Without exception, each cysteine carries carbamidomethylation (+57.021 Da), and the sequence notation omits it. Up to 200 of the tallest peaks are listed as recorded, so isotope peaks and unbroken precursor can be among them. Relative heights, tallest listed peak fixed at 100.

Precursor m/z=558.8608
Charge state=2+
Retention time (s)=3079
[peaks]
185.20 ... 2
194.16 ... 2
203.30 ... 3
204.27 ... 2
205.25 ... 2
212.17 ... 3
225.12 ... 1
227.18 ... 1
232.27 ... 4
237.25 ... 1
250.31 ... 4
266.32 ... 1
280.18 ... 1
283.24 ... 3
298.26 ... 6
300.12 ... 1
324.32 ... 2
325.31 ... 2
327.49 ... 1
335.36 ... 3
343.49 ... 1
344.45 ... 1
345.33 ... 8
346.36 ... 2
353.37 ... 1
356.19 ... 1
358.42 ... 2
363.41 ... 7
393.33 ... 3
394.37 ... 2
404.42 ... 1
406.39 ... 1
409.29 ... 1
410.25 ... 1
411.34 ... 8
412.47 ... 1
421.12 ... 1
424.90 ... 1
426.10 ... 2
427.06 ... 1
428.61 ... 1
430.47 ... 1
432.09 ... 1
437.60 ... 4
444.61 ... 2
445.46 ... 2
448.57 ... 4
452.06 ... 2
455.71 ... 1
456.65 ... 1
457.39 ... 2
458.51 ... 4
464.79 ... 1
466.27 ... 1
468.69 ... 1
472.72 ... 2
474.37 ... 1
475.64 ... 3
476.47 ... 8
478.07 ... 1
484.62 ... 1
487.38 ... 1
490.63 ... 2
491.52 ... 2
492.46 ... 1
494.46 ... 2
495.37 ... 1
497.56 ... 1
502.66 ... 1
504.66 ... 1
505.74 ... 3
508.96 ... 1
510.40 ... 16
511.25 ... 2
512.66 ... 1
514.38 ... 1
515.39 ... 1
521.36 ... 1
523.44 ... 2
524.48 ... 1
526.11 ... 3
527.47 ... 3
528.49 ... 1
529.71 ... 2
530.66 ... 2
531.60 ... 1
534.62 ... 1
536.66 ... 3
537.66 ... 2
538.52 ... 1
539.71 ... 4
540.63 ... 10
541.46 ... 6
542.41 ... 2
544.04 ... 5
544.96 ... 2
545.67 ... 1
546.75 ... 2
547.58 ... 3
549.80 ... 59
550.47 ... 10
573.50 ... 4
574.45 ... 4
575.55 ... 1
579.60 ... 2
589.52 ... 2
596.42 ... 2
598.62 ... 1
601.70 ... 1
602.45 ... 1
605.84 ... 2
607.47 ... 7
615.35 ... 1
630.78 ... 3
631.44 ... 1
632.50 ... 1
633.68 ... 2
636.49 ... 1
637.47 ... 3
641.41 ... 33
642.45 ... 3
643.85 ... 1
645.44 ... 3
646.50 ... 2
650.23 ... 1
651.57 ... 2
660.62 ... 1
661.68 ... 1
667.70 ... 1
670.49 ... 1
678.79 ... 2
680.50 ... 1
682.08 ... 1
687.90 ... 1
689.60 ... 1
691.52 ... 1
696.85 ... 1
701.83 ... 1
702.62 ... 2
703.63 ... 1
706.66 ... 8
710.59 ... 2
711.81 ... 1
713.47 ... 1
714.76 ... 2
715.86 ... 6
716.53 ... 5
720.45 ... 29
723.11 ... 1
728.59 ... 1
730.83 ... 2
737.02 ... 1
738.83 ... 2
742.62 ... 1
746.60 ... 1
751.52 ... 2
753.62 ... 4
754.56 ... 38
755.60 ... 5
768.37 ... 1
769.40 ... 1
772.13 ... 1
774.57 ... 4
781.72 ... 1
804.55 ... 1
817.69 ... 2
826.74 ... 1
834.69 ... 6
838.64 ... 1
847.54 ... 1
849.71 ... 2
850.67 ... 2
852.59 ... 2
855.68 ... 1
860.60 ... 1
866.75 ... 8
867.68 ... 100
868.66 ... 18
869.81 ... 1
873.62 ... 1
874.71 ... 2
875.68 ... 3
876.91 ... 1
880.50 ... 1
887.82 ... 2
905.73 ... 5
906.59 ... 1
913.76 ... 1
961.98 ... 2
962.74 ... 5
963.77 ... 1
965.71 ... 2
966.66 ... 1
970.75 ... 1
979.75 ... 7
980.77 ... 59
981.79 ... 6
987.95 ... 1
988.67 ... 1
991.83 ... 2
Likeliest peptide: K(+8)ILLMVQAGK(+8) (almost certain, 99%)
PTMs: a heavy SILAC label on K1 and a heavy SILAC label on K10
Chemical formula: C38[13C]12H93N9[15N]4O12S
Monoisotopic mass: 1115.7071 Da
Error: -0.1 ppm
Explained intensity: 55%
From protein: 6-phosphogluconate dehydrogenase, decarboxylating (gnd, Q931R3)
Location: 68-77
Organism: Staphylococcus aureus
Observed mass: 1115.707 Da
Interpreted peaks:
  212.17 y2
  283.24 y3
  411.34 y4
  510.40 y5
  641.41 y6
  754.56 y7
  867.68 y8
  980.77 y9
  250.31 b2
  363.41 b3
  476.47 b4
  607.47 b5
  706.66 b6
  834.69 b7
  905.73 b8
  962.74 b9
  393.33 y4-H2O
  232.27 b2-H2O
  458.51 b4-H2O
  589.52 b5-H2O
  335.36 a3
  448.57 a4
  549.80 prec-H2O 2+
  412.47 y4 13C
  511.25 y5 13C
  642.45 y6 13C
  755.60 y7 13C
  868.66 y8 13C
  906.59 b8 13C
  963.77 b9 13C
  981.79 y9 13C

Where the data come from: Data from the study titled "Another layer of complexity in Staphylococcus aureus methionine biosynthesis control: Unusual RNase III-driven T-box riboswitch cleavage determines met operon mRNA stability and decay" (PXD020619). The material is from Staphylococcus aureus subsp. aureus str. Newman. The enzyme used for digestion was trypsin. Ion dissociation was performed by CID. MS2 resolution: low (0.5 m/z tolerance).